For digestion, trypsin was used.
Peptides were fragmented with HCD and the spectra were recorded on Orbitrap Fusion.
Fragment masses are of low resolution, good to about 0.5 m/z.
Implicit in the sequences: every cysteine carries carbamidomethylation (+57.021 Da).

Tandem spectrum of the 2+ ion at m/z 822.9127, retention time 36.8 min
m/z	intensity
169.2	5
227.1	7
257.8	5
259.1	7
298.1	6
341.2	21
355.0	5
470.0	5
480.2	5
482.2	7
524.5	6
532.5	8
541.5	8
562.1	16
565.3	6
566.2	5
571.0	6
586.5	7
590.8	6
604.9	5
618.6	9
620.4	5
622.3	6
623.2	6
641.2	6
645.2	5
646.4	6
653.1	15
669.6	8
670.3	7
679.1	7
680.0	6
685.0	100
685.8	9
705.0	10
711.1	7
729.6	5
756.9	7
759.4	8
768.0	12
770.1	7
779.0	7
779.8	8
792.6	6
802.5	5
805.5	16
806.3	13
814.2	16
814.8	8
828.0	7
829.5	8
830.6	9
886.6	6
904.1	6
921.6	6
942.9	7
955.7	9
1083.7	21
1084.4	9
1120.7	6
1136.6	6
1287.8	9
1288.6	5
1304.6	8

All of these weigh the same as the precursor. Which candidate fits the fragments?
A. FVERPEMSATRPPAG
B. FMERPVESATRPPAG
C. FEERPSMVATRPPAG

Candidate C.

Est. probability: 0.99
Identified fragments: 685.0 y13++ | 341.2 y4+ | 1083.7 y11+ | 562.1 b4+ | 814.2 p-H2O++ | 653.1 b11++ | 1287.8 b11-NH3+ | 669.6 y7+ | 1304.6 b11+ | 814.8 p-NH3++ | 259.1 b2-H2O+ | 641.2 b5-H2O+ | 1288.6 b11-NH3+ isotope | 620.4 y12++ | 480.2 y5-NH3+